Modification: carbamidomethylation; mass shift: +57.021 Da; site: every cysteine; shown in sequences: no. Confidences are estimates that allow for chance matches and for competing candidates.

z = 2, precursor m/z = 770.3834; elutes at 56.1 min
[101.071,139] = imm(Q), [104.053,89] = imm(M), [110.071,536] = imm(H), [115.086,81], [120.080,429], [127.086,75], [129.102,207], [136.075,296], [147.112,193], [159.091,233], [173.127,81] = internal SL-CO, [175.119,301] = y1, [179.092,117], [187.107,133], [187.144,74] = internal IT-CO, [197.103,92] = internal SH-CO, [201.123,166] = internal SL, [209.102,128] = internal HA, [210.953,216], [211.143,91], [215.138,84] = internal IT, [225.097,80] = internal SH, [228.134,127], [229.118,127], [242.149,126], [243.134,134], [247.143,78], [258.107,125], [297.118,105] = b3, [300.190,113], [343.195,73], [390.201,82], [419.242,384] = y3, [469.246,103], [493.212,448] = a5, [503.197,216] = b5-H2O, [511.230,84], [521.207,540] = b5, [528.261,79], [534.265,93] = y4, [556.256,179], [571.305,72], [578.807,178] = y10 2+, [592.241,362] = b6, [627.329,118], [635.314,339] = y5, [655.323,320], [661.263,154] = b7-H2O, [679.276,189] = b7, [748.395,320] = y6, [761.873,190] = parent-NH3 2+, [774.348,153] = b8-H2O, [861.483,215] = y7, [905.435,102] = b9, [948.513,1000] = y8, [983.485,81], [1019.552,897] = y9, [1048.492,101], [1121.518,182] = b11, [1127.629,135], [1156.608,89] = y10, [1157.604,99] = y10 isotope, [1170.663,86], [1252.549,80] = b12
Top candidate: (-17.03)-QGQSHASLITDMLR
Match probability: 99%
Mods: cyclisation to pyroglutamate on the N-terminus | Elemental formula: C64H106N20O22S | Theoretical neutral mass: 1538.7511 Da | Cleavages seen: 11 of 13 | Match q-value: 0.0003 | Protein match: Dynein assembly factor 1, axonemal-like (LOC116306433, A0A6P8IYV9) | Residues the ladder does not order: Q1-Q3

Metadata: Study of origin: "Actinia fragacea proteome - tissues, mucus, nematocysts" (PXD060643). The sample was taken from Actinia fragacea. Proteins were subjected to digestion with trypsin. Data were collected on Q Exactive HF.